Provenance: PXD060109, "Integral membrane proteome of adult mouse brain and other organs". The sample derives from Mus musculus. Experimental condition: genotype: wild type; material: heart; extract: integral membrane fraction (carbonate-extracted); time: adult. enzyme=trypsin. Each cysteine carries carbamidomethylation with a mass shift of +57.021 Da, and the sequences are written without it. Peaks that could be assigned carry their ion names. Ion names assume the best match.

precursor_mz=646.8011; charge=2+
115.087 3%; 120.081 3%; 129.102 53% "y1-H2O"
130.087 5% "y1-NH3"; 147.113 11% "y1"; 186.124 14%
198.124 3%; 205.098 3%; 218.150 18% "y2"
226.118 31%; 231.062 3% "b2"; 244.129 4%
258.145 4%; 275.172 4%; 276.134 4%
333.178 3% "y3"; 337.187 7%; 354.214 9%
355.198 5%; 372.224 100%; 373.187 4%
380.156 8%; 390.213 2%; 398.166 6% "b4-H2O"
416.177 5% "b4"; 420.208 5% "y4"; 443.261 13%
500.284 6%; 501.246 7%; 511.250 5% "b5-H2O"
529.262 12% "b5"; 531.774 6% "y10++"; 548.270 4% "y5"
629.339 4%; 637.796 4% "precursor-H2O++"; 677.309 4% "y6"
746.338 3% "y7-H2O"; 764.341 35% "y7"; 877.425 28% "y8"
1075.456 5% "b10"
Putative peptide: (fo)-SDGKISEQSDAK
Conf.: likely, 65%
Not ruled out: S(fo)DGKISEQSDAK (long shot, 25%)
From protein: ATP synthase F(1) complex subunit alpha, mitochondrial (Atp5f1a, Q03265)
Location: 528-539